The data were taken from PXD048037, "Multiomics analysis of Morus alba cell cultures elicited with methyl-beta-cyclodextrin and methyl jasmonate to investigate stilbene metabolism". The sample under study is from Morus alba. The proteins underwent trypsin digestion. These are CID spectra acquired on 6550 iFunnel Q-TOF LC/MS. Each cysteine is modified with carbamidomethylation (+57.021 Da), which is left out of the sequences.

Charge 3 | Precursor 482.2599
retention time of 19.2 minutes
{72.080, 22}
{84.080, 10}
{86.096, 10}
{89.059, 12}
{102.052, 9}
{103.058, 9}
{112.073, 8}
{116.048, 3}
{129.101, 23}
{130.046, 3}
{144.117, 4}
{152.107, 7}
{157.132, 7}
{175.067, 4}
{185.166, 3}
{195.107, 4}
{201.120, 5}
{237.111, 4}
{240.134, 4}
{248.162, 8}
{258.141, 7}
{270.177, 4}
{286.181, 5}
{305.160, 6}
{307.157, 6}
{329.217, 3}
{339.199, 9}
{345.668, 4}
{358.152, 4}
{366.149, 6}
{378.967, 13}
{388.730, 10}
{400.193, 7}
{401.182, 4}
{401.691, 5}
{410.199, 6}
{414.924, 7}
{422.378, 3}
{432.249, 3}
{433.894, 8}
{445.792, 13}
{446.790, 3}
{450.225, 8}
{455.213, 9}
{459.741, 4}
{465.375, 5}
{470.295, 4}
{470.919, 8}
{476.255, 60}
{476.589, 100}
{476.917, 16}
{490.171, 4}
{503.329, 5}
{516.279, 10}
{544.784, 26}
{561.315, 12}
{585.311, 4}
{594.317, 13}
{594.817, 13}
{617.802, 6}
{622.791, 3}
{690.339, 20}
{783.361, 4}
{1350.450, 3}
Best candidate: EKVGIVEEEEKR, fairly high
Error: +0.7 ppm
Share of listed intensity explained: 51%
Cleavages seen: 6 of 11
Protein: Protein vip1 (L484_017758, W9RDT5)
Position in protein: 243-254
Observed mass: 1443.758 Da
Residues the ladder does not order: E1-K2, I5-V6, E10-R12
What each peak is:
m/z 72.08: imm(V)
m/z 84.08: imm(K-NH3)
m/z 86.10: imm(L/I)
m/z 240.13: b2-H2O
m/z 258.14: b2
m/z 329.22: a3
m/z 339.20: b3-H2O
m/z 345.67: y5++
m/z 410.20: y6++
m/z 432.25: y3
m/z 476.26: parent-H2O+++
m/z 476.59: parent-NH3+++
m/z 516.28: y8++
m/z 544.78: y9++
m/z 585.31: y10-H2O++
m/z 594.32: y10++
m/z 594.82: y10++ isotope
m/z 690.34: y5